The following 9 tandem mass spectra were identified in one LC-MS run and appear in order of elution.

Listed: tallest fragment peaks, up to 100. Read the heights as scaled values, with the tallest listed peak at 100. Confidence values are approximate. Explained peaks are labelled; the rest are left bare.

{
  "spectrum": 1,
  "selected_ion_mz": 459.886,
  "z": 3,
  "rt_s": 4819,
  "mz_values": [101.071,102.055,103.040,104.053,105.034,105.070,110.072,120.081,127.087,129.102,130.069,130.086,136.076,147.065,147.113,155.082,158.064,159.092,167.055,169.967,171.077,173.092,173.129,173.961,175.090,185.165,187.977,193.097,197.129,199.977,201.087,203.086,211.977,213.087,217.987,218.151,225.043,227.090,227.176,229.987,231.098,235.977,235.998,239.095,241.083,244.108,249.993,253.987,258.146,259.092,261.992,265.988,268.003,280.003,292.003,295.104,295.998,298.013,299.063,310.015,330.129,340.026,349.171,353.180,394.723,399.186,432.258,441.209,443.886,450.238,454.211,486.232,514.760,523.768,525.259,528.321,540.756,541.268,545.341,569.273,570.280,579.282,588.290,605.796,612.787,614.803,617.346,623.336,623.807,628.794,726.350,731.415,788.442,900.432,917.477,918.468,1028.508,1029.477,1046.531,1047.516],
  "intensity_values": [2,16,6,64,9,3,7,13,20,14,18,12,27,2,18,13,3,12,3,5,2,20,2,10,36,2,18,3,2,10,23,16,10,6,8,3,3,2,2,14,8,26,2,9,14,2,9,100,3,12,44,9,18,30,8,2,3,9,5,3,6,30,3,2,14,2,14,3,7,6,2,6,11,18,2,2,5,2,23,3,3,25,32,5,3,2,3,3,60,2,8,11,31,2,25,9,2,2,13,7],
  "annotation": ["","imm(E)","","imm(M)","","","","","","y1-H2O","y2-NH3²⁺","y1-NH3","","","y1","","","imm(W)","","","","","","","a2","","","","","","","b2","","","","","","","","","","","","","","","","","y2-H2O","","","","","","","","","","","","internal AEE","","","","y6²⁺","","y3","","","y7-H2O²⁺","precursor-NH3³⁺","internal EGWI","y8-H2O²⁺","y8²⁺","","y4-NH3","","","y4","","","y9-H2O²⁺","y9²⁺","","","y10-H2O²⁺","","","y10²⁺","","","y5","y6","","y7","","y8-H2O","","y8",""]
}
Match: MAEEEGWIREK
P(correct): 0.99
Mods: none
Share of listed intensity explained: 43%
Order not fixed by the main ion series: R9-E10

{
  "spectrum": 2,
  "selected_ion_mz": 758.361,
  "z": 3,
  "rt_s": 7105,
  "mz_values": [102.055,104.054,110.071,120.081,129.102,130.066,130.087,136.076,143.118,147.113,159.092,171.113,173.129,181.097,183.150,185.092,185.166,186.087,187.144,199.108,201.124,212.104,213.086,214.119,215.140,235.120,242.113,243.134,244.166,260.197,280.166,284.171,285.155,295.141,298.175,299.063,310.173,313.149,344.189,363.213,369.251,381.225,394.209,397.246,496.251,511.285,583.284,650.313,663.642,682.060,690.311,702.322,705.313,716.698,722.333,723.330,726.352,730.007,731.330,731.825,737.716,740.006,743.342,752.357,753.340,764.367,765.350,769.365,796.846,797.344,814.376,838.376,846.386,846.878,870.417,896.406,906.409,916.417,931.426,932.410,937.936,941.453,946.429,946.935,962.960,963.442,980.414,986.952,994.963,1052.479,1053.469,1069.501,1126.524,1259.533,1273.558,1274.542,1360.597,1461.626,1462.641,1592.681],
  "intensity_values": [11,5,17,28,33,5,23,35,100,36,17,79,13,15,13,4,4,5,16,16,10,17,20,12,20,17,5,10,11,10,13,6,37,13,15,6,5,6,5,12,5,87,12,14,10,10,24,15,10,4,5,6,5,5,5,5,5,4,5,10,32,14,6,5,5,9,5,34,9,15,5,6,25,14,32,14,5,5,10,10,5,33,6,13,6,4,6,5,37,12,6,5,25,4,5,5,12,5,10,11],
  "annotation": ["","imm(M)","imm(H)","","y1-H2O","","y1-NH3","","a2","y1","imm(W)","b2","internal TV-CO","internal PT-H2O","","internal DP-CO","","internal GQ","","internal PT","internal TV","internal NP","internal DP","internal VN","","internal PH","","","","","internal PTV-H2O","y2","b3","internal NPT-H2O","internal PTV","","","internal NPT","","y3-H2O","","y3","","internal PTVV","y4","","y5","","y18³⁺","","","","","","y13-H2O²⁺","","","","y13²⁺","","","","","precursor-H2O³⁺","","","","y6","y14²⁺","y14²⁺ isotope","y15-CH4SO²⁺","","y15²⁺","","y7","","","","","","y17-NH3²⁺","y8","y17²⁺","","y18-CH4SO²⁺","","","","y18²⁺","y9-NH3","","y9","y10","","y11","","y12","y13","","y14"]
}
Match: AVNPTVVMTSM[Oxidation]GQATWSDPHK
P(correct): 0.98
Mods: oxidation on M11
Share of listed intensity explained: 68%
Order not fixed by the main ion series: A1-V2, T5-V6

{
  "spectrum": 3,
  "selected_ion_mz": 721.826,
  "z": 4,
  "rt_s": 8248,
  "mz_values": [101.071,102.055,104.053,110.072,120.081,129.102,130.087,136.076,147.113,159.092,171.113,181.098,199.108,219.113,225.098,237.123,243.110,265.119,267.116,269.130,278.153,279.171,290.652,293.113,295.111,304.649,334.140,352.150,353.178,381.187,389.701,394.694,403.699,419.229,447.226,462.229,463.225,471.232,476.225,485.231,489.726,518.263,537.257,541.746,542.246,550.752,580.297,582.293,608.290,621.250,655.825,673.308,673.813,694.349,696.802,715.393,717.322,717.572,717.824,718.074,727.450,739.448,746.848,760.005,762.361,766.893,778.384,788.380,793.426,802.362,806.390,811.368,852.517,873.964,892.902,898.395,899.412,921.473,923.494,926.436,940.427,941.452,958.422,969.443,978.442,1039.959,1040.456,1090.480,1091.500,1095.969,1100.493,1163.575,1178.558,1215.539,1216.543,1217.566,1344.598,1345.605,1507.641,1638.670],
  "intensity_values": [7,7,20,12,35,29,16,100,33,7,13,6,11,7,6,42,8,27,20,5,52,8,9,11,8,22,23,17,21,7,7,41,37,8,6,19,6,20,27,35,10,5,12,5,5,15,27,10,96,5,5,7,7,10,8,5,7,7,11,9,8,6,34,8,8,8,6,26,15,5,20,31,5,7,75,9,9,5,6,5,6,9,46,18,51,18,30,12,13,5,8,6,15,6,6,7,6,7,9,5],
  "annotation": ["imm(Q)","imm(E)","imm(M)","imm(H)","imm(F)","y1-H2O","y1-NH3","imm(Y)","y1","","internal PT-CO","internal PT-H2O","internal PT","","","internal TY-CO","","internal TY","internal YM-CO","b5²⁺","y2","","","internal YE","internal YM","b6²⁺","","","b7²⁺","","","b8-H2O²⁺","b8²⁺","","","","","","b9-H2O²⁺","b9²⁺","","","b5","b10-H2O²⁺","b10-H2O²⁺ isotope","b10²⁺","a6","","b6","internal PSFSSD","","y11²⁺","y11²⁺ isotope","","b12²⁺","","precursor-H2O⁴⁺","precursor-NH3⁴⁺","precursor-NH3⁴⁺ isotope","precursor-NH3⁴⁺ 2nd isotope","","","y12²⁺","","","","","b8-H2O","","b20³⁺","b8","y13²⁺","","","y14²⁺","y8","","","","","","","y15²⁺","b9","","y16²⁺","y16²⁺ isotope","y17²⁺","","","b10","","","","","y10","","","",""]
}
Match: HRDAGAPTYMYEFQYRPSFSSDMK
P(correct): 0.99
Mods: none
Share of listed intensity explained: 73%
Order not fixed by the main ion series: H1-G5, Y15-R16, P17-S20, S21-D22

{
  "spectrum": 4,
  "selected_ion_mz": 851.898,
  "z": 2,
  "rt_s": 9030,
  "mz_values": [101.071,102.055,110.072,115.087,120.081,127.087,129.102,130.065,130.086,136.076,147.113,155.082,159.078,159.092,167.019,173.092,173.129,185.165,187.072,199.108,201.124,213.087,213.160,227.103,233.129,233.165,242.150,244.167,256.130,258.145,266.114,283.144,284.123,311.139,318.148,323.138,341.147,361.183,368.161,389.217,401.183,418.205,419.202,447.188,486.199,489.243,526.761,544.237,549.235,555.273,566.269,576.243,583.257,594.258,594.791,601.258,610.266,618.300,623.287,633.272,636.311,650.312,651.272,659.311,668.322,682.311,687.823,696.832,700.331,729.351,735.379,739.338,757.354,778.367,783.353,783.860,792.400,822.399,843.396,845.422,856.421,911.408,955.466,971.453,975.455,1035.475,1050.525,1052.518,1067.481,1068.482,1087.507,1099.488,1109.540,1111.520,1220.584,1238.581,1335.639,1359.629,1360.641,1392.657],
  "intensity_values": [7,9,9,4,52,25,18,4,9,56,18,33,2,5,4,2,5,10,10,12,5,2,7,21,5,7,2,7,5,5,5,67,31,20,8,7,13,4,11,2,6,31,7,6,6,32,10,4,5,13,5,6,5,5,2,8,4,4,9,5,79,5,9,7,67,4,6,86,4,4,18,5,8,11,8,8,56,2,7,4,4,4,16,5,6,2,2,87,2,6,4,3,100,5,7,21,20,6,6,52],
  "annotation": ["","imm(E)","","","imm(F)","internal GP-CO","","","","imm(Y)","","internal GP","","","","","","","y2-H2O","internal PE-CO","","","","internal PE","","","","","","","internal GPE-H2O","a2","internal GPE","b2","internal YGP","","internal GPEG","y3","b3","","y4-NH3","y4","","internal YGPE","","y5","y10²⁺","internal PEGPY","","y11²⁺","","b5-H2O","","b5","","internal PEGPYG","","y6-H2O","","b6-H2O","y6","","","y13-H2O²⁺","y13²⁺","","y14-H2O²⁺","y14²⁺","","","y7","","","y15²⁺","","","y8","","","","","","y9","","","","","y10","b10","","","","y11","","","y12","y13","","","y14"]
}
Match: FYGPEGPYGVFAGRDA
P(correct): 0.99
Mods: none
Share of listed intensity explained: 78%
Order not fixed by the main ion series: R14-A16

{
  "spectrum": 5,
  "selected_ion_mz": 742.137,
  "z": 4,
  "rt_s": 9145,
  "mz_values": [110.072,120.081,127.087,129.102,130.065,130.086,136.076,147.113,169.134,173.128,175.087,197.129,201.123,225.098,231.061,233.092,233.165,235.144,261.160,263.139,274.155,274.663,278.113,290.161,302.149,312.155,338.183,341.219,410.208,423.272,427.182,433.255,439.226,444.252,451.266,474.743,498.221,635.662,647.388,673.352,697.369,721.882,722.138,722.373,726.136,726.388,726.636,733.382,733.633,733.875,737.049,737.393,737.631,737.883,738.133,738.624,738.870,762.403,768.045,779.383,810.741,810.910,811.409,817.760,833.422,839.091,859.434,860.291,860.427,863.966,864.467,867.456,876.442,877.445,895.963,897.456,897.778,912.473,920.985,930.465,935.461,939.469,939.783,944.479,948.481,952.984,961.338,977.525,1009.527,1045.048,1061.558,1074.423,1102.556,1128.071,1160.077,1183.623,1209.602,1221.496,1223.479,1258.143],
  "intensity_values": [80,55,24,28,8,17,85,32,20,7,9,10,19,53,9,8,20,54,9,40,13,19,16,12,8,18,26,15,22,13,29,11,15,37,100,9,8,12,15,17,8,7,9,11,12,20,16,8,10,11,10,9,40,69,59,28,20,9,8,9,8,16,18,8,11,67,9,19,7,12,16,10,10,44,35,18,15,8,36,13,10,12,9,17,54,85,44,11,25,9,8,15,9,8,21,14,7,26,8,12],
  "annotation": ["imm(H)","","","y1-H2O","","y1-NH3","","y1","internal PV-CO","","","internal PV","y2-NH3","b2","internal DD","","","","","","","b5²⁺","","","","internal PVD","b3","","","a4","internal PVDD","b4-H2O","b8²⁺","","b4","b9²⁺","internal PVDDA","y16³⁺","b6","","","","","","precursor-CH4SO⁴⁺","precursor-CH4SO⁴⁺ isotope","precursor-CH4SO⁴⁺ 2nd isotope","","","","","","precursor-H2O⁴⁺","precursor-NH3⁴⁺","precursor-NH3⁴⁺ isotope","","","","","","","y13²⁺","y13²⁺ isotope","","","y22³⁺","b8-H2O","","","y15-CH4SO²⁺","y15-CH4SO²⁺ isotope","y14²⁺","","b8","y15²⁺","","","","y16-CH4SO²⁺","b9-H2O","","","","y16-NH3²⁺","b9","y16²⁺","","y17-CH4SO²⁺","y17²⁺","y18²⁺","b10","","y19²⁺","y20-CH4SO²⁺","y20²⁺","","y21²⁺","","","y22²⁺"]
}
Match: HSLLPVDDAINGLSEEQRQLRQTM[Oxidation]AK
P(correct): 0.99
Mods: oxidation on M24
Share of listed intensity explained: 60%
Order not fixed by the main ion series: H1-S2, S14-A25

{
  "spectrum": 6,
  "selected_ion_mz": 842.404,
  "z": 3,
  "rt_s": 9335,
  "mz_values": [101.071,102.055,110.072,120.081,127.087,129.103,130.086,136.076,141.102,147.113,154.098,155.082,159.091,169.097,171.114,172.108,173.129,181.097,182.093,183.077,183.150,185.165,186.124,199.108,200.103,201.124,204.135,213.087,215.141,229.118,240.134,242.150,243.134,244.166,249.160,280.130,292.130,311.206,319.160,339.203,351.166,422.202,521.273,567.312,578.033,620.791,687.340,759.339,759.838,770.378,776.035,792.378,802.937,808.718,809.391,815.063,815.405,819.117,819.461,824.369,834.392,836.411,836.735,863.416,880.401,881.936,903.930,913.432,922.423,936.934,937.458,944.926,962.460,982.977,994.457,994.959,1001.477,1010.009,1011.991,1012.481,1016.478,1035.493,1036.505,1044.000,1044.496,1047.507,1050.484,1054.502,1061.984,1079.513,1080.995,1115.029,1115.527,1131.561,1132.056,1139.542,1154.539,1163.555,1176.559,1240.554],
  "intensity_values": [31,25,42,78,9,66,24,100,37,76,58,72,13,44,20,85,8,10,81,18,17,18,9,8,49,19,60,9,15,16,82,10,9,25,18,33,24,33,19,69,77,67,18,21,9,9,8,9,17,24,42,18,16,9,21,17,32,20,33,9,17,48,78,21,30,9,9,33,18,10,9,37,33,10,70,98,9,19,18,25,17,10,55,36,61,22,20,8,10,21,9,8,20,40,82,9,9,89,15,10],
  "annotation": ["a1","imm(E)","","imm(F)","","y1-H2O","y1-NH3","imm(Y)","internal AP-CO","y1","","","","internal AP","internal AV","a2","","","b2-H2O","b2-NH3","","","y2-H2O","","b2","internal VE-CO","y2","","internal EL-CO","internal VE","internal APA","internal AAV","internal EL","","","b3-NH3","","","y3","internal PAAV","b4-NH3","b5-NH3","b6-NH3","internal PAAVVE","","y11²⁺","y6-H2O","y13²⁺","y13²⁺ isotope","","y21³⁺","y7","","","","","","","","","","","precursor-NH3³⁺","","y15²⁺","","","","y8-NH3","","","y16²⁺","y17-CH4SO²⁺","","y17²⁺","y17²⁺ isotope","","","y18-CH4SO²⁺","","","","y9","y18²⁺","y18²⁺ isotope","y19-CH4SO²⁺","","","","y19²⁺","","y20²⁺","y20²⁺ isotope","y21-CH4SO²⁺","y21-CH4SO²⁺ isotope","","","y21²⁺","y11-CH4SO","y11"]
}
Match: QAPAAVVELENYGM[Oxidation]PFSRTEDGK
P(correct): 0.99
Mods: oxidation on M14
Share of listed intensity explained: 72%
Order not fixed by the main ion series: Q1-A2, L9-E10, N11-Y12, G13-M14, P15-F16, S17-E20

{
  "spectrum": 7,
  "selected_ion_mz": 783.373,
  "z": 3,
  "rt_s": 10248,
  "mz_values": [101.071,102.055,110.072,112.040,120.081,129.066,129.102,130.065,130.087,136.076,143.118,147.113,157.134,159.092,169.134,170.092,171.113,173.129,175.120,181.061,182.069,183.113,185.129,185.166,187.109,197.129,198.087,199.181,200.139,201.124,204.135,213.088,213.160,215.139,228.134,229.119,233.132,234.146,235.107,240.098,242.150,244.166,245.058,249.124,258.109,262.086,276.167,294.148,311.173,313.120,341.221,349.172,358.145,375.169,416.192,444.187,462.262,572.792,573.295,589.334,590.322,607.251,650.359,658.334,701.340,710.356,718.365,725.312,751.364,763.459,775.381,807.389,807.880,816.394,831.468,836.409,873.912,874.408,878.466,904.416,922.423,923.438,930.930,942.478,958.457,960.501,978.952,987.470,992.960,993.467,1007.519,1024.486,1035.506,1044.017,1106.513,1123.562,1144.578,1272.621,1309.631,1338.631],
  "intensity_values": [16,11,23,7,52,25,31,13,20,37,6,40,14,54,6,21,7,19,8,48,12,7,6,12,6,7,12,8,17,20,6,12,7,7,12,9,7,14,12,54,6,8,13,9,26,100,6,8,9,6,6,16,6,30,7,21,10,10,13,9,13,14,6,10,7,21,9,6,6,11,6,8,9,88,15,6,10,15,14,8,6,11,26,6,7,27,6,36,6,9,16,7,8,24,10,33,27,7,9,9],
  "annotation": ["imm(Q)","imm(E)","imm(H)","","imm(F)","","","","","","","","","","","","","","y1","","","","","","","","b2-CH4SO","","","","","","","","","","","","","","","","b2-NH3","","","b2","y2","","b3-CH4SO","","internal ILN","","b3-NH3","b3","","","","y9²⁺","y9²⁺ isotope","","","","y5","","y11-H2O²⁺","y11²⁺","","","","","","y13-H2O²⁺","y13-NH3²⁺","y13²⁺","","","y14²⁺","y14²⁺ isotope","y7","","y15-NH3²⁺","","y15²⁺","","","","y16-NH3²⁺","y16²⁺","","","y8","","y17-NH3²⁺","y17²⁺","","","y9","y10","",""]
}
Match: NM[Oxidation]ILNDPDFQHEDLNFLTR
P(correct): 0.99
Mods: oxidation on M2
Share of listed intensity explained: 41%
Order not fixed by the main ion series: N1-M2, P7-D8, D13-L14, N15-L17

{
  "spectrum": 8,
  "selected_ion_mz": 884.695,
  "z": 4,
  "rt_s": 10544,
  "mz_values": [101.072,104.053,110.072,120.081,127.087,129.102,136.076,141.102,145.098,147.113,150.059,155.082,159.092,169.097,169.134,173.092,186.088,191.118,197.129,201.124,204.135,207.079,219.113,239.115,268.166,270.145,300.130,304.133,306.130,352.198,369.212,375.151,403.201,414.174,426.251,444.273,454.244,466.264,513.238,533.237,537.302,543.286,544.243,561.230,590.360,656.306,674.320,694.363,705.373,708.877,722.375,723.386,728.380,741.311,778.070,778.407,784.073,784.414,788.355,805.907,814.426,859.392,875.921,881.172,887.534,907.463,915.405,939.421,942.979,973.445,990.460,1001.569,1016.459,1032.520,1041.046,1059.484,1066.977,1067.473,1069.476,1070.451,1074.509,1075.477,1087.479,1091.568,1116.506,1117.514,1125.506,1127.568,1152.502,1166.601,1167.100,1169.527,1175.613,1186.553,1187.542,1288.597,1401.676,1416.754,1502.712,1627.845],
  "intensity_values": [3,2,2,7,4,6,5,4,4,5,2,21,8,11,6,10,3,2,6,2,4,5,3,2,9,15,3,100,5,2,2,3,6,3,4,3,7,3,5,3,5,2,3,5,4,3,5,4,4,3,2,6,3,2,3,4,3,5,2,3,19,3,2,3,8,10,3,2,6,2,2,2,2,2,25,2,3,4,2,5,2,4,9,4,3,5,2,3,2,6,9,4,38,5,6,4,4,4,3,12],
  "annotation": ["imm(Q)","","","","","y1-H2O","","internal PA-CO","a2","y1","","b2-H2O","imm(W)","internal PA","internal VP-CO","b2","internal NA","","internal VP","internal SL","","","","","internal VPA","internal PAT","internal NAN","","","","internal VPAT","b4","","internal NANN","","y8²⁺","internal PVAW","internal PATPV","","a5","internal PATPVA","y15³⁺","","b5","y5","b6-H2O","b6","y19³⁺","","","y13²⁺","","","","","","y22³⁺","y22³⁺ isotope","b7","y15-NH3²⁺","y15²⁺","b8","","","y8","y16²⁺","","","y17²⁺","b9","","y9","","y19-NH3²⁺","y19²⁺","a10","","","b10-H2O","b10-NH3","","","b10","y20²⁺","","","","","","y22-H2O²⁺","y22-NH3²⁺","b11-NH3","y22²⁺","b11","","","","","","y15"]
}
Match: ATSDWLNANNVPATPVAWPSQEGQNPSLSSIRK
P(correct): 0.99
Mods: none
Share of listed intensity explained: 59%
Order not fixed by the main ion series: A1-T2, S3-D4, P12-A13, P15-V16, P19-S20, Q21-Q24, P26-L28, S29-R32

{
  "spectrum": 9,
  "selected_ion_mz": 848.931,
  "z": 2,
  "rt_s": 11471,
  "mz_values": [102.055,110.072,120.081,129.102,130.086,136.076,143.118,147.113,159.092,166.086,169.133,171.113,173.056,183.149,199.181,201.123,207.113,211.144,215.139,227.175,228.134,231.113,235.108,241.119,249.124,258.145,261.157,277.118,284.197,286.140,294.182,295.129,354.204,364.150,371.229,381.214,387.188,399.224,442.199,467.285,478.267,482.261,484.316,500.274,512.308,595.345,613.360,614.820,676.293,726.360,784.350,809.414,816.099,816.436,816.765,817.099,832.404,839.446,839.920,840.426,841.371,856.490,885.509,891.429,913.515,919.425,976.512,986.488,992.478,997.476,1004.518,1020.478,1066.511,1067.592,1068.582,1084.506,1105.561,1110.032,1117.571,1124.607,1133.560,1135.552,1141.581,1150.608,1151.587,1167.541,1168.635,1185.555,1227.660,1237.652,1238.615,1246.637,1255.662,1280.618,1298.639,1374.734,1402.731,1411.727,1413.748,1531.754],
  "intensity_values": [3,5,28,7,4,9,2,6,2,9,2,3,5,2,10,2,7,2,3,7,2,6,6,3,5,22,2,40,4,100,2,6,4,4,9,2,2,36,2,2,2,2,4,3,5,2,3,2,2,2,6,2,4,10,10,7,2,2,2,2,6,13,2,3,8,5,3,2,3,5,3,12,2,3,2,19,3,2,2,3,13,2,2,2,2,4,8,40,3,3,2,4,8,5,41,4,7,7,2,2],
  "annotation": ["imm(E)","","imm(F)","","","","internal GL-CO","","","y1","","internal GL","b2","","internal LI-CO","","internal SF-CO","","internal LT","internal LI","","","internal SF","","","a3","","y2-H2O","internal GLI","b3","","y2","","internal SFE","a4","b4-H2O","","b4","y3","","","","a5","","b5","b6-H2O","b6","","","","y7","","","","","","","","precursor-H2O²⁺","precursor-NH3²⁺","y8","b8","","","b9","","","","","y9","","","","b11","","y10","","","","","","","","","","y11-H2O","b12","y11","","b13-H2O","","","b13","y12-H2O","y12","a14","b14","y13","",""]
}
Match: DGLILTSRGPGTSFEF
P(correct): 0.99
Mods: none
Share of listed intensity explained: 72%
Order not fixed by the main ion series: D1-G2, P10-G11

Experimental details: Organism(s): Homo sapiens. Sample details: method: Q Exactive, LC-MS/MS. Ion dissociation was performed by HCD.